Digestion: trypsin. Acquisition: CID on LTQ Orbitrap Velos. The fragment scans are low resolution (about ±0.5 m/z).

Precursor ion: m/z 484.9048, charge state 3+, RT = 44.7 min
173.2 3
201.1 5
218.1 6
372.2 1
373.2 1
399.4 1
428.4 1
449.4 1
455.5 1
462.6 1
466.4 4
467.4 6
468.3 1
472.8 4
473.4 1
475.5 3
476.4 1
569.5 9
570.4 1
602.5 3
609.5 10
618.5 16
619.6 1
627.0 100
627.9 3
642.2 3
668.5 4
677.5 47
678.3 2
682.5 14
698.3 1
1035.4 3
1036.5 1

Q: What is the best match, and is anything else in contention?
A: VTDYYLDHLDAK
Reliability: 0.99

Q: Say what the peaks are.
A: 627.0: y10^2+, 677.5: y11^2+, 618.5: b10^2+, 609.5: b10-18^2+, 569.5: y9^2+, 218.1: y2, 668.5: y11-18^2+, 173.2: a2, 642.2: b5, 698.3: y6

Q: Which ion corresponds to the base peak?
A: m/z 627.0 is identified as y10^2+, representing the last 10 residues (DYYLDHLDAK), charge 2+.

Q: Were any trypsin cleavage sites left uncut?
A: Missed sites: 0.

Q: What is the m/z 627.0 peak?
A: That's y10^2+ at m/z 627.0, in other words the last 10 residues (DYYLDHLDAK), charge 2+.